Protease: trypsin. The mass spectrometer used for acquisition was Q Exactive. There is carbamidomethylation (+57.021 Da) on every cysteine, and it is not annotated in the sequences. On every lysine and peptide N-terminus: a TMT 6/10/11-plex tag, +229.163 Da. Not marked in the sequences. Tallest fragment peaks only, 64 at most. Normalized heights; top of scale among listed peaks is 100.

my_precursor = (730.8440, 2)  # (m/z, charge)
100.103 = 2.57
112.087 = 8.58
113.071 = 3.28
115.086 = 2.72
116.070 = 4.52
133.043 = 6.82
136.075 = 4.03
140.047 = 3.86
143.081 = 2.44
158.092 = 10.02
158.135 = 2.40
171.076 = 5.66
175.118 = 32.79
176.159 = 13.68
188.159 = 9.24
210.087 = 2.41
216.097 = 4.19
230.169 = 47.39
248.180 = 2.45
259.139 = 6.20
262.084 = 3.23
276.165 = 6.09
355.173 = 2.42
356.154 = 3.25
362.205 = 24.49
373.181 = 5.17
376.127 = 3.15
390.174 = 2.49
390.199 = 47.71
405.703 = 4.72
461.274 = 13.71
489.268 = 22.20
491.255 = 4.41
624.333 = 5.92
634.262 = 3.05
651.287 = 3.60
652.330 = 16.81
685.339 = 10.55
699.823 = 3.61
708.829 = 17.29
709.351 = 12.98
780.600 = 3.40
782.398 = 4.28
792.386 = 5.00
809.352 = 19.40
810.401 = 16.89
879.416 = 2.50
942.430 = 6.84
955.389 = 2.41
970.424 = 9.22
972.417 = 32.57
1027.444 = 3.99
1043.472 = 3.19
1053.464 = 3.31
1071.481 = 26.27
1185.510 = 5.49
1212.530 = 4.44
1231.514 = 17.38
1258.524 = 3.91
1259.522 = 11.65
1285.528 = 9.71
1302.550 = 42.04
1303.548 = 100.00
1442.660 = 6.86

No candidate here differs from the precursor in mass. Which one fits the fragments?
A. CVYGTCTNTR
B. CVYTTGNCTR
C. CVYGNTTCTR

Choice A, CVYGTCTNTR.

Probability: 99%
Matched peaks: {"112.087": "imm(R-NH3)", "133.043": "imm(C(cam))", "136.075": "imm(Y)", "158.092": "y1-NH3", "175.118": "y1", "216.097": "internal TN", "230.169": "cleaved tag", "259.139": "y2-NH3", "262.084": "internal TC", "276.165": "y2", "362.205": "a1", "373.181": "y3-NH3", "376.127": "internal CTN", "390.199": "b1", "461.274": "a2", "489.268": "b2", "491.255": "y4", "624.333": "a3", "634.262": "y5-NH3", "651.287": "y5", "652.330": "b3", "709.351": "b4", "782.398": "a5", "792.386": "b5-H2O", "809.352": "y7", "810.401": "b5", "942.430": "a6", "955.389": "y8-NH3", "970.424": "b6", "972.417": "y8", "1053.464": "b7-H2O", "1071.481": "b7", "1185.510": "b8"}